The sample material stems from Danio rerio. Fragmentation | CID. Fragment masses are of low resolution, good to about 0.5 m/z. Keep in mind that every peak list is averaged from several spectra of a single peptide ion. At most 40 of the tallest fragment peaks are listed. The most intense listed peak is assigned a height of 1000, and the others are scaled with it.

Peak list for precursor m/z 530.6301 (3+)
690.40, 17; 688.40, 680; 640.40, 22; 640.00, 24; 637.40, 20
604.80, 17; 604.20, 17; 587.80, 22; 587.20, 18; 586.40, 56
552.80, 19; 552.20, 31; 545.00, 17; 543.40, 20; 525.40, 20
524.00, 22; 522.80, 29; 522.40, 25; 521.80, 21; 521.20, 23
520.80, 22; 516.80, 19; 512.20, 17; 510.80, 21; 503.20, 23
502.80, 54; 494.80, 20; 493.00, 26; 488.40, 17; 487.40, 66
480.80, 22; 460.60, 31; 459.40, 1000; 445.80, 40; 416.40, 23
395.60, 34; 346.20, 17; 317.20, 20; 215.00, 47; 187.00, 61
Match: TLPAEQHQVVAVAAR
Certainty: 0.99
Modified residues: none
Molecular formula: C69H116N22O21
Intensity explained: 73%
Bonds covered: 7 of 14
From protein: Trans-1,2-dihydrobenzene-1,2-diol dehydrogenase (dhdh, Q642M9)
Identified fragments: y3 at 317.20, y4 at 416.40, y13+++ at 459.40, y5 at 487.40, y5 isotope at 488.40, b9++ at 502.80, y6 at 586.40, b12++ at 637.40, y12++ at 640.00, b6 at 640.40, y13++ at 688.40